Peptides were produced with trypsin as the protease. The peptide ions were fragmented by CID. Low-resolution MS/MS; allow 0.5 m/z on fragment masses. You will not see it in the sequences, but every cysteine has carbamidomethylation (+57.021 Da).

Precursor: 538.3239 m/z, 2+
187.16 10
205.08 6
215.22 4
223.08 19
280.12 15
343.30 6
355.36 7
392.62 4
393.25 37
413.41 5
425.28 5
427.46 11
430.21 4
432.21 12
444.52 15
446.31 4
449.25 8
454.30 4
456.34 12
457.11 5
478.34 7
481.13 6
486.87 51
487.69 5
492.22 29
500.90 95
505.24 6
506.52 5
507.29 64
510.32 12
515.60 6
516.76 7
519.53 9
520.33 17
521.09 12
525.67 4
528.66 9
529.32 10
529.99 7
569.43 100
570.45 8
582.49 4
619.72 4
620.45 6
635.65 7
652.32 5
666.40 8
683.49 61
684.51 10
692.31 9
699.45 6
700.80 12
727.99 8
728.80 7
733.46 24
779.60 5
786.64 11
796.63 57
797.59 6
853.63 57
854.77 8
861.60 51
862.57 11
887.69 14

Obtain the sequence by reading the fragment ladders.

For the precursor at m/z 538.3239 in charge state 2+, the neutral mass is 1074.633 Da.

y series read C-terminus first; origin at water plus a proton (19.018):
y2 223.08: +204.06 = perhaps F + G, or G + M(+15.99) (order unknown)
y3 280.12: +57.04 = G
y4 393.25: +113.13 = L/I
y5 507.29: +114.04 = N
y6 620.45: +113.16 = L/I
y7 733.46: +113.01 = L/I
y8 861.60: +128.14 = K/Q
Subtracting the last y ion from MH+: 214.04 = perhaps D + V, or L/I + T (order unknown)

b series, read from the N-terminus, beginning at a proton (1.007):
b2 215.22: +214.21 = perhaps D + V, or L/I + T (order unknown)
b3 343.30: +128.08 = K/Q
b4 456.34: +113.04 = L/I
b5 569.43: +113.09 = L/I
b6 683.49: +114.06 = N
b7 796.63: +113.14 = L/I
b8 853.63: +57.00 = G
Gap from the last b ion to MH+ - H2O: 204.00 = perhaps F + G, or G + M(+15.99) (order unknown)

So far the sequence reads [gap 214.21](K/Q)LLNLG[gap 204.06], with masses in place of the unread parts. Each L may be isoleucine.

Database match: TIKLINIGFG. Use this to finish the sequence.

214.21: TI, 214.132 by calculation
204.06: FG, 204.090 by calculation
The whole peptide comes to 1074.644 Da, against 1074.633 measured.

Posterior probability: 0.99
Assigned peaks: 223.08: y2 +FG, 280.12: y3 +G, 393.25: y4 +I, 507.29: y5 +N, 620.45: y6 +I, 733.46: y7 +L, 861.60: y8 +K, 215.22: b2 +TI, 343.30: b3 +K, 456.34: b4 +L, 569.43: b5 +I, 683.49: b6 +N, 796.63: b7 +I, 853.63: b8 +G, 427.46: b8 2+, 500.90: b9 2+ +F, 205.08: y2-H2O, 666.40: b6-NH3, 779.60: b7-NH3, 187.16: a2, 529.32: p-H2O 2+, 570.45: b5 iso1, 684.51: b6 iso1, 797.59: b7 iso1, 854.77: b8 iso1, 862.57: y8 iso1